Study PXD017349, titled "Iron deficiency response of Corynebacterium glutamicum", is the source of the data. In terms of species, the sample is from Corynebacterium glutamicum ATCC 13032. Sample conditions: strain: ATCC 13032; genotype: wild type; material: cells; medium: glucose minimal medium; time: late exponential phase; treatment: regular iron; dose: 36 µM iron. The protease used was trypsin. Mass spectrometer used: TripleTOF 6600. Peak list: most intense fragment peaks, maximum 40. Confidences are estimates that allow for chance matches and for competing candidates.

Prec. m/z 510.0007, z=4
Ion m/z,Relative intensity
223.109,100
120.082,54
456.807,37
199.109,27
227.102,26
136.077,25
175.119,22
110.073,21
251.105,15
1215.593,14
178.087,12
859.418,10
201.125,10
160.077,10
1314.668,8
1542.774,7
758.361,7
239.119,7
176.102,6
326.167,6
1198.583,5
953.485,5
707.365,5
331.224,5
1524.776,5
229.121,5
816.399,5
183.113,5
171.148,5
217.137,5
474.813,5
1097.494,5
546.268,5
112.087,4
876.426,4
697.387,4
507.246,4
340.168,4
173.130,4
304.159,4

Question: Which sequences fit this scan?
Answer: SYFPEVVTTHTWEERR
Chance of being right: 99%

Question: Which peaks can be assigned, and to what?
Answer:
175.119,y1+
331.224,y2+
876.426,y6+
507.246,y7++
1215.593,y9+
1314.668,y10+
707.365,y11++
1542.774,y12+
251.105,b2+
758.361,y5-NH3+
859.418,y6-NH3+
1097.494,y8-NH3+
1198.583,y9-NH3+
1524.776,y12-H2O+
223.109,a2+
173.130,VT-CO internal
183.113,VT-H2O internal
199.109,PE-CO internal
201.125,VT internal
227.102,PE internal
229.121,EV internal
110.073,imm(H)
112.087,imm(R-NH3)
120.082,imm(F)
136.077,imm(Y)

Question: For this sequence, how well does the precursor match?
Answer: A theoretical m/z of 510.0011 puts the error at -0.7 ppm.

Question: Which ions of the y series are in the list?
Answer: y1, y2, y6, y7, y9, y10, y11 and y12.

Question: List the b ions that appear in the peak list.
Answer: b2.